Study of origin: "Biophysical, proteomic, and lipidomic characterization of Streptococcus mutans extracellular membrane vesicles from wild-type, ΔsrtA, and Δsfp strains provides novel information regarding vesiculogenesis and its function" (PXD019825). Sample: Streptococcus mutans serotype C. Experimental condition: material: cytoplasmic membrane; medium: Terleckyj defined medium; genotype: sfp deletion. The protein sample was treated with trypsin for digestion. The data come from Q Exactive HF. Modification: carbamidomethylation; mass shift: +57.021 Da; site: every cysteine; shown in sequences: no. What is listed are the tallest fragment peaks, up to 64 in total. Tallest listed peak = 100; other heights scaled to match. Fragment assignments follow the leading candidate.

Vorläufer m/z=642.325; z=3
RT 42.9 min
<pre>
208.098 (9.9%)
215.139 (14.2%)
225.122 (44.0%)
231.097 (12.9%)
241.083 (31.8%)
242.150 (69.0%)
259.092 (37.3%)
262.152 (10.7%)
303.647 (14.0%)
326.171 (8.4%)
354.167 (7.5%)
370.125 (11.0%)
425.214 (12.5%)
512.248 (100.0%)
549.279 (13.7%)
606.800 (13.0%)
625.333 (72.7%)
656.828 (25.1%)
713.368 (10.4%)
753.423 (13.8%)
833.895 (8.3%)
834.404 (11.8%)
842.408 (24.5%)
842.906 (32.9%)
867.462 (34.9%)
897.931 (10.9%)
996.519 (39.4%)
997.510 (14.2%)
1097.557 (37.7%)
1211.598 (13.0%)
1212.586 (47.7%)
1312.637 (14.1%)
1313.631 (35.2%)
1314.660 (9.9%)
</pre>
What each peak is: 215.139 = internal-LT, 225.122 = b2-NH3, 231.097 = internal-TE, 241.083 = internal-EE-H2O, 242.150 = b2, 259.092 = internal-EE, 262.152 = y2, 354.167 = b3-NH3, 425.214 = y3, 512.248 = y4, 549.279 = y9++, 625.333 = y5, 656.828 = y11++, 713.368 = y12++, 753.423 = y6, 833.895 = y14-NH3++, 834.404 = y14-NH3++ M+1, 842.408 = y14++, 842.906 = y14++ M+1, 867.462 = y7, 897.931 = y15-NH3++, 996.519 = y8, 1097.557 = y9, 1211.598 = y10, 1312.637 = y11
Best hit: LQEELTNTENKISYSR
Conf.: 99%
Modified residues: none
Formula: C81H133N23O31
Calculated monoisotopic mass: 1923.9538 Da
Intensity explained: 81%
Bonds covered: 12 of 15
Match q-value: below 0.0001
Measured neutral mass: 1923.953 Da
Order not fixed by the main ion series: L1-Q2, S15-R16